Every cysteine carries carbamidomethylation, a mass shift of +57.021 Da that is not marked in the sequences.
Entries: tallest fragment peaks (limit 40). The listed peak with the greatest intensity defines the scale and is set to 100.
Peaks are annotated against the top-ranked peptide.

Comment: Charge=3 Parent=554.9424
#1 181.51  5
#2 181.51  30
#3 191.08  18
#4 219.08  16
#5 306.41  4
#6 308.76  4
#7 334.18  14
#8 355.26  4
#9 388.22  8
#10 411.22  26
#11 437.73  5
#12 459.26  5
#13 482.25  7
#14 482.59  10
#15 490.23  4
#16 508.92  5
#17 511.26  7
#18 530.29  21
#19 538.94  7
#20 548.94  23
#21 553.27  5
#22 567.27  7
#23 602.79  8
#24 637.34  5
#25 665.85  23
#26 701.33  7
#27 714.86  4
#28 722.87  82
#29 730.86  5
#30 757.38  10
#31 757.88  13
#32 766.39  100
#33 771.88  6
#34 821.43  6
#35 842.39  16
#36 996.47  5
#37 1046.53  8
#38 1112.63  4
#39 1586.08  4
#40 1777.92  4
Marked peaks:
766.39,y17 2+
722.87,y16 2+
411.22,y9 2+
548.94,parent-H2O 3+
665.85,y15 2+
530.29,y6
191.08,a2
842.39,b9
219.08,b2
334.18,y7 2+
757.88,y17-NH3 2+
482.59,y16 3+ M+1
757.38,y17-H2O 2+
388.22,y4
1046.53,y12
602.79,b13 2+
482.25,y16 3+
511.26,y17 3+
567.27,b12 2+
701.33,b16-H2O 2+
821.43,y9
637.34,y14 2+
996.47,b11
437.73,y10-H2O 2+
459.26,y5
490.23,b11-NH3 2+
Peptide: MSNGARPGAPGHAASGPK (confidence 0.99)
Modifications: none | Theoretical neutral mass: 1661.8056 Da | Mass error: -0.2 ppm | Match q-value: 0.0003 | Protein match: Uncharacterized protein (CHLRE_10g432450v5, A0A2K3D9Y6) | Neutral mass: 1661.805 Da | Residues whose order the peaks leave open: A5-R6, P7-A9, P10-G11, S15-K18

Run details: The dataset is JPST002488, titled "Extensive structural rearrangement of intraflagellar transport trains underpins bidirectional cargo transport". The analysed material came from Chlamydomonas reinhardtii. Experimental condition: strain: CC-4422 (dhc1b-3, mt+); genotype: dhc1b-3 temperature-sensitive dynein-2 heavy chain mutant; material: cilia; treatment: 34 °C for 10 hours, in situ DSSO cross-linking; medium: Tris-acetate-phosphate (TAP); extract: DSSO cross-linked peptides, size exclusion chromatography fraction; fraction: SEC B12. Digest: trypsin. MS/MS acquired on Orbitrap Eclipse.